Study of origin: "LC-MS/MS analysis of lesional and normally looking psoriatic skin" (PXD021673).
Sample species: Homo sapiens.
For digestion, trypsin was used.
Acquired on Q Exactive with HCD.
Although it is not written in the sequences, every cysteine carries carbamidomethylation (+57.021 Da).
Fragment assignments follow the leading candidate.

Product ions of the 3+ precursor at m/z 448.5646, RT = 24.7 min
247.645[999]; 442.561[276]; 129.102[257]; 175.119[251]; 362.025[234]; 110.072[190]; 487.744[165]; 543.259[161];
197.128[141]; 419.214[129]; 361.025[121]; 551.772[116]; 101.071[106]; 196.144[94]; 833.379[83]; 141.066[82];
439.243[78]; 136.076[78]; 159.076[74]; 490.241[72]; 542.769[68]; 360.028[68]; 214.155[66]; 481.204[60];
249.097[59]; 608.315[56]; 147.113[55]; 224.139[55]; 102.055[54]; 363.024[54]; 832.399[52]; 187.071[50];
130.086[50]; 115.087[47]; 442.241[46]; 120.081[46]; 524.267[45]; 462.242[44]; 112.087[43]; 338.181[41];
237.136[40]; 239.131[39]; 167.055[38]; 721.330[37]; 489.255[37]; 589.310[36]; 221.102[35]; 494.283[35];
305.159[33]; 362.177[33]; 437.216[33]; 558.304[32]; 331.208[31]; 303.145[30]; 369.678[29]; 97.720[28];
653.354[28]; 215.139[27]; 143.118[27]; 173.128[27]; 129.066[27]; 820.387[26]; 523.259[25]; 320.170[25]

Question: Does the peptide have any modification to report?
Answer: No reportable modification.

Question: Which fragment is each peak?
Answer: 101.071 -> a1, 102.055 -> E immonium, 110.072 -> H immonium, 112.087 -> R-NH3 immonium, 136.076 -> Y immonium, 175.119 -> y1, 214.155 -> a2, 224.139 -> b2-H2O, 237.136 -> int(HV), 239.131 -> y3-NH3 2+, 247.645 -> y3 2+, 305.159 -> y4 2+, 320.170 -> int(YR), 369.678 -> y5 2+, 419.214 -> y6 2+, 442.561 -> p-H2O 3+, 481.204 -> int(HVED), 487.744 -> y7 2+, 489.255 -> b4-H2O, 490.241 -> b4-NH3, 494.283 -> y3, 542.769 -> y8-H2O 2+, 543.259 -> y8-NH3 2+, 551.772 -> y8 2+, 589.310 -> b5-NH3, 608.315 -> y9 2+, 721.330 -> y5-NH3, 820.387 -> y6-NH3, 832.399 -> b7-H2O, 833.379 -> b7-NH3

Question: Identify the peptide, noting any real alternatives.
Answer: QLQHVEDYRR
ID confidence: secure, 99%

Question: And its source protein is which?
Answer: Envoplakin (EVPL, Q92817), residues 328 to 337.

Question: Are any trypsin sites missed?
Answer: Cleavage did not occur after R9; the total is 1.

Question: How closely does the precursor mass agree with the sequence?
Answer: Theoretical m/z 448.5653; mass error -1.7 ppm.